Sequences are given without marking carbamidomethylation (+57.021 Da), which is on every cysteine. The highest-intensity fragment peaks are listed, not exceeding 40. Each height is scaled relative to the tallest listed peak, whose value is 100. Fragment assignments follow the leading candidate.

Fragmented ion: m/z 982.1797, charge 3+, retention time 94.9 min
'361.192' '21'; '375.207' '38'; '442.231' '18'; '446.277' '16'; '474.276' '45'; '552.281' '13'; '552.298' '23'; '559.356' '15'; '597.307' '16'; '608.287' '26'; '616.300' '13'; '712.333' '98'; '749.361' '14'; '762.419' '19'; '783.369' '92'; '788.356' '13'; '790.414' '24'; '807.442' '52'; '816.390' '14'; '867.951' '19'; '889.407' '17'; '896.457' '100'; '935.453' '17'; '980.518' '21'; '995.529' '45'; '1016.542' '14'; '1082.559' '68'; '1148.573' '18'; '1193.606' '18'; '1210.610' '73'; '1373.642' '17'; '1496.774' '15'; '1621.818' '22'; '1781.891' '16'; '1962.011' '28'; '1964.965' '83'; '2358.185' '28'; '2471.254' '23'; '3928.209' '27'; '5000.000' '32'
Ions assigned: y7 = 896.46 | y5 = 712.33 | y6 = 783.37 | y10 = 1210.61 | y9 = 1082.56 | b7 = 807.44 | b4 = 474.28 | y8 = 995.53 | b3 = 375.21 | y21 = 2358.19 | b7-NH3 = 790.41 | y22 = 2471.25 | y4 = 552.30 | b15 = 1621.82 | y10-NH3 = 1193.61 | int(LQEA) = 442.23 | y10-NH3^2 = 597.31 | a4 = 446.28
Interpretation: IFNVLGYGSTLQEAQIQSVLACEYIK
Reliability: probable, 90%
Lower-ranked matches: -
Mods: only the fixed ones; Precursor error: +4.1 ppm; Explained intensity: 63%; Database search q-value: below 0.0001; Observed mass: 2943.517 Da; Residues the ladder does not order: I1-N3, G6-Y7, G8-Q15, E23-K26

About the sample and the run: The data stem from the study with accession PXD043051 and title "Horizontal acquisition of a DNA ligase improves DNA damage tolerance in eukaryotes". The sample comes from Adineta vaga. The sample: material: whole animal soluble protein extract. Peptides were generated by digestion with trypsin. The experiment used timsTOF Pro as its mass spectrometer.